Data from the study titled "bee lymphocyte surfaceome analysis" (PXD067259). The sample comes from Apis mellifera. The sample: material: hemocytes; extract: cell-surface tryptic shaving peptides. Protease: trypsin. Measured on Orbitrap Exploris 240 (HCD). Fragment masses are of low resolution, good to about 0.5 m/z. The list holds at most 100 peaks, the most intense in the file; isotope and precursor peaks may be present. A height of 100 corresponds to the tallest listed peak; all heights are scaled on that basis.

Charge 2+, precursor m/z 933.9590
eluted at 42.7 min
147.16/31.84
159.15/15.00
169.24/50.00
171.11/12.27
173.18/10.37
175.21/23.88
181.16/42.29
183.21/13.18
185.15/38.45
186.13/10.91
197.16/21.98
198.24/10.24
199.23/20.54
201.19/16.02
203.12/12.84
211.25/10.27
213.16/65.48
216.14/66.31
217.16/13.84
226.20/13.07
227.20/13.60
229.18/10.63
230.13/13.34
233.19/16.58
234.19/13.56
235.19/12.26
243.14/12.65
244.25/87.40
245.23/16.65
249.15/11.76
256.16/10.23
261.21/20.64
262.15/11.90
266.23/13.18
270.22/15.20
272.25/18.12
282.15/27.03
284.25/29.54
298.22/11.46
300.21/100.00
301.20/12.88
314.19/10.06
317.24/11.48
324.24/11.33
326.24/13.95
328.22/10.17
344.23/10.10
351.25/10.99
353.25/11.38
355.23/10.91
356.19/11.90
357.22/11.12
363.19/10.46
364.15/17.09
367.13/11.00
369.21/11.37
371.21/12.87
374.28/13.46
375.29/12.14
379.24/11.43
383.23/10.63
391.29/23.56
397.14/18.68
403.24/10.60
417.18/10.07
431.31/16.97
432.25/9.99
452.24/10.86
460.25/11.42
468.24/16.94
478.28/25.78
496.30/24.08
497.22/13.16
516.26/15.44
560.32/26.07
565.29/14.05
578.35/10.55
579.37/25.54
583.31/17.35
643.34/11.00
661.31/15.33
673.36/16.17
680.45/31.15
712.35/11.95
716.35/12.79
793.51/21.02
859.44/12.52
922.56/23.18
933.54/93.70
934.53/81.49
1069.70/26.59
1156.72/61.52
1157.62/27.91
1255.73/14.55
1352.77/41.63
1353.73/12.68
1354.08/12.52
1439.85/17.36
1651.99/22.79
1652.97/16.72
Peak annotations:
147.16: y1
199.23: b2-NH3
216.14: b2
226.20: y2-H2O
227.20: y2-NH3
244.25: y2
374.28: y3-NH3
391.29: y3
478.28: y4
579.37: y5
680.45: y6
793.51: y7
922.56: y8
1069.70: y9
1156.72: y10
1157.62: y10 isotope
1255.73: y11
1352.77: y12
1353.73: y12 isotope
1439.85: y13
1651.99: y15
1652.97: y15 isotope
Likeliest peptide: SQPDSPVSFEITTSFPK
Estimated confidence: 99%
Elemental formula: C84H127N19O29
Monoisotopic mass: 1865.9047 Da
Precursor error: -0.7 ppm
Backbone bonds with an ion: 14 of 16
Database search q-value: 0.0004
Protein match: FAS-associated factor 2 (LOC412414, A0A7M7GTX4)
Protein's organism: Apis mellifera
Neutral mass: 1865.903 Da
Specificity: one end was not made by the enzyme
Residues whose order the peaks leave open: S1-Q2, P3-D4